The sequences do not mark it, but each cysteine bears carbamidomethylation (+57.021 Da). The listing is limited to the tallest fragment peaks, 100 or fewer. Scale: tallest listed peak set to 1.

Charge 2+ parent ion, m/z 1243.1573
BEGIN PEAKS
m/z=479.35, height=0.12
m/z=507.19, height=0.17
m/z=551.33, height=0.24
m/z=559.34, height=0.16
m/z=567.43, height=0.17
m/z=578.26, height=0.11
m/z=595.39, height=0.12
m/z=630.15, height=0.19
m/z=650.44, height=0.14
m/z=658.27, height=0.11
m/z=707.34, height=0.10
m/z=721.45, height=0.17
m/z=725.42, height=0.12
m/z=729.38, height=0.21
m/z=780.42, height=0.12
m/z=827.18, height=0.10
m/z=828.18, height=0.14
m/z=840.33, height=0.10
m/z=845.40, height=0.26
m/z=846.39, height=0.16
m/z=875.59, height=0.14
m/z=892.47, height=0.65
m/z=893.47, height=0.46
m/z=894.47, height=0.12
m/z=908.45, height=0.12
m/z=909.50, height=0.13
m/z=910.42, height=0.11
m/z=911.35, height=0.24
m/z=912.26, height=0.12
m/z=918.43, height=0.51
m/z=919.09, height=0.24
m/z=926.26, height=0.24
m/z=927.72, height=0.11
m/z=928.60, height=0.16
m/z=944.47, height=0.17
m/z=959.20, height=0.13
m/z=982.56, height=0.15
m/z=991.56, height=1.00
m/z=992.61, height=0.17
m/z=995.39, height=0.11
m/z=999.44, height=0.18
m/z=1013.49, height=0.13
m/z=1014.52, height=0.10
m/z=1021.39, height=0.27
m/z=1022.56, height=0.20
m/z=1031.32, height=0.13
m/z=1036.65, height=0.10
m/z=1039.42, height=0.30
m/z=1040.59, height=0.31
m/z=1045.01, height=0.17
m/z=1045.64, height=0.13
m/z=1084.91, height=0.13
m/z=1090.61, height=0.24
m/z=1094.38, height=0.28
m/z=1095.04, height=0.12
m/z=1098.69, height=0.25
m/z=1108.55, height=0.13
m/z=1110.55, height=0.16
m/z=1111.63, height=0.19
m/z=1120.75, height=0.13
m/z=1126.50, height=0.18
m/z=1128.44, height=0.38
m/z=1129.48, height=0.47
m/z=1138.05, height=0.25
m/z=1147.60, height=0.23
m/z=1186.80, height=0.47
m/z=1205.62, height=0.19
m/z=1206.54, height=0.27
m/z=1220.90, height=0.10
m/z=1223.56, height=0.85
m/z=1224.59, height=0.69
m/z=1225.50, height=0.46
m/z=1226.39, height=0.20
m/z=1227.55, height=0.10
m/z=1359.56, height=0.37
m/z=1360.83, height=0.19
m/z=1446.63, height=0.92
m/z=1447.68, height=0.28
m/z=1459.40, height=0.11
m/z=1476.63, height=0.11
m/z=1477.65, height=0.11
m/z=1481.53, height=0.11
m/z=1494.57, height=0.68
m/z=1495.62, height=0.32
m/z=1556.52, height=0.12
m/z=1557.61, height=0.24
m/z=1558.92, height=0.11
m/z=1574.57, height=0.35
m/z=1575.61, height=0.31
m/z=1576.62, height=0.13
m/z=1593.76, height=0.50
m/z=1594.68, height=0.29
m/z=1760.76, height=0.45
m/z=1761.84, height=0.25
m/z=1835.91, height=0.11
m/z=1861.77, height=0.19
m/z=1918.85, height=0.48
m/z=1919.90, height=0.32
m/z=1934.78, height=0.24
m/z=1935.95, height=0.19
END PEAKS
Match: IPSVGLGTWQSDPGVVGNAVYAAVK - firm
Modifications: none | Theoretical neutral mass: 2484.3013 Da | Error: -0.5 ppm | Share of listed intensity explained: 58% | Backbone bonds with an ion: 16 of 24 | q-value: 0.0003 | Neutral mass: 2484.300 Da
Peak assignments:
551.33 → y5
650.44 → y6 +V
721.45 → y7 +A
892.47 → y9 +GN
991.56 → y10 +V
1090.61 → y11 +V
1147.60 → y12 +G
1359.56 → y14 +DP
1446.63 → y15 +S
1574.57 → y16 +Q
1760.76 → y17 +W
1861.77 → y18 +T
1918.85 → y19 +G
1045.01 → y21(2+) +GL
1138.05 → y23(2+) +SV
1186.80 → y24(2+) +P
567.43 → b6
725.42 → b8 +GT
911.35 → b9 +W
1039.42 → b10 +Q
1126.50 → b11 +S
1494.57 → b15
1593.76 → b16 +V
1835.91 → b19 +GNA
1934.78 → b20 +V
707.34 → b8-H2O
1021.39 → b10-H2O
1108.55 → b11-H2O
1223.56 → b12-H2O
1476.63 → b15-H2O
893.47 → y9+i
912.26 → b9+i
992.61 → y10+i
1022.56 → b10-H2O+i
1224.59 → b12-H2O+i
1447.68 → y15+i
1495.62 → b15+i
1575.61 → y16+i
1594.68 → b16+i
1761.84 → y17+i
1919.90 → y19+i
1935.95 → b20+i

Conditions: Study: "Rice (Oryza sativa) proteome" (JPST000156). The sample under study is from Oryza sativa. The sample: material: undifferentiated cultured cells; extract: tryptic digest. The digesting enzyme was trypsin. Acquired on LTQ Orbitrap. Low-resolution MS/MS; allow 0.5 m/z on fragment masses.